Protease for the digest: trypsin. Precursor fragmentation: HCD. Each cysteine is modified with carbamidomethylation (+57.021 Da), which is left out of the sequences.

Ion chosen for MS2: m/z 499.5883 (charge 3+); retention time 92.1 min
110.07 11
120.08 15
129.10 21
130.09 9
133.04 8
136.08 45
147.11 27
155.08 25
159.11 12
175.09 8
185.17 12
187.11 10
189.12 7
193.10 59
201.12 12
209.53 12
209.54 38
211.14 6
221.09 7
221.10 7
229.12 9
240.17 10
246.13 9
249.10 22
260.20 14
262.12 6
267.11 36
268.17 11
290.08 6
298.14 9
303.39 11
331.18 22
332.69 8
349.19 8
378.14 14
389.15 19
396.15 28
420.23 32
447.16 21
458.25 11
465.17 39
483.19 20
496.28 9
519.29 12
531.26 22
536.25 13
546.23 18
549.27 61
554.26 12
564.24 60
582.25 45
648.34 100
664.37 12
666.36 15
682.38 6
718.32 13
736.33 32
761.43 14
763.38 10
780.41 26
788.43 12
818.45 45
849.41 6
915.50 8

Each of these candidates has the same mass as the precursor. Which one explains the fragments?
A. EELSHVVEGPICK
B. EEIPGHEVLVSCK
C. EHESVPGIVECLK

Answer: C

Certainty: near certain
Annotation: immonium H at 110.07, y1-18 at 129.10, y1-17 at 130.09, immonium C(cam) at 133.04, y1 at 147.11, PG internal at 155.08, SV-28 internal at 159.11, SV internal at 187.11, VE-28 internal at 201.12, VE internal at 229.12, b2-18 at 249.10, y2 at 260.20, b2 at 267.11, PGI internal at 268.17, EC internal at 290.08, b3-18 at 378.14, VEC internal at 389.15, b3 at 396.15, y3 at 420.23, y8^2+ at 458.25, b4-18 at 465.17, b4 at 483.19, PGIVE internal at 496.28, y4-18 at 531.26, y4 at 549.27, a5 at 554.26, b5-18 at 564.24, b5 at 582.25, y5 at 648.34, b7-18 at 718.32, b7 at 736.33, y6 at 761.43, y7 at 818.45, b8 at 849.41, y8 at 915.50